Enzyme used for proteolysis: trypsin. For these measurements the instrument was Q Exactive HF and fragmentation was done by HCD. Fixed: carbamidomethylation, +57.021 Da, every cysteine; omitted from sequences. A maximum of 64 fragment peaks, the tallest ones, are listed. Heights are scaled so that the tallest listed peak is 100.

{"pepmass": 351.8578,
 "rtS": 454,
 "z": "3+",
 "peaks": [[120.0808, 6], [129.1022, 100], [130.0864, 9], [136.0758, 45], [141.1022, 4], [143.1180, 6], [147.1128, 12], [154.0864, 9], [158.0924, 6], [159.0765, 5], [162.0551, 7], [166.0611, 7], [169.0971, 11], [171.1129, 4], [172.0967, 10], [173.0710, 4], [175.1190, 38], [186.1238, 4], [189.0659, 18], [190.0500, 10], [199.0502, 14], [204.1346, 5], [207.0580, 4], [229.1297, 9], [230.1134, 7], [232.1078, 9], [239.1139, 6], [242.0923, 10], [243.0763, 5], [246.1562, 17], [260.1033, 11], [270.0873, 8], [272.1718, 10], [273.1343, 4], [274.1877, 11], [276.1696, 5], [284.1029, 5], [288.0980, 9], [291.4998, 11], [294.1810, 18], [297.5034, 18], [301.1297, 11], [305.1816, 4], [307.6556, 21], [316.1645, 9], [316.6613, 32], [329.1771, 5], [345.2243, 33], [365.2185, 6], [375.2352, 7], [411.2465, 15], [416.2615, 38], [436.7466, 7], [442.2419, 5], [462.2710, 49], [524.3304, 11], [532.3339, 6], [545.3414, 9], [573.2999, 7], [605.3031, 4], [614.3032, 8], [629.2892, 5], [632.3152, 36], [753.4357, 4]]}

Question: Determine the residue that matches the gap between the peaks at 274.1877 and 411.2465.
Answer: Peak-to-peak difference 137.0588; matches histidine (H), residue mass 137.0589.

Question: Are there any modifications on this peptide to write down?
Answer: No.

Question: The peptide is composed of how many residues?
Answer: 8 amino acid residues.

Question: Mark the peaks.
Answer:
175.1190  y1 +R
274.1877  y2 +V
411.2465  y3 +H
524.3304  y4 +I
753.4357  y6 +TQ
297.5034  y7+++ +H
301.1297  b2 +YH
158.0924  y1-NH3
436.7466  y7-H2O++
273.1343  a2
136.0758  Y immonium

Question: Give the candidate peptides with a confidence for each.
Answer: YHTQIHVR
Estimated confidence: 99%
Other candidates: none found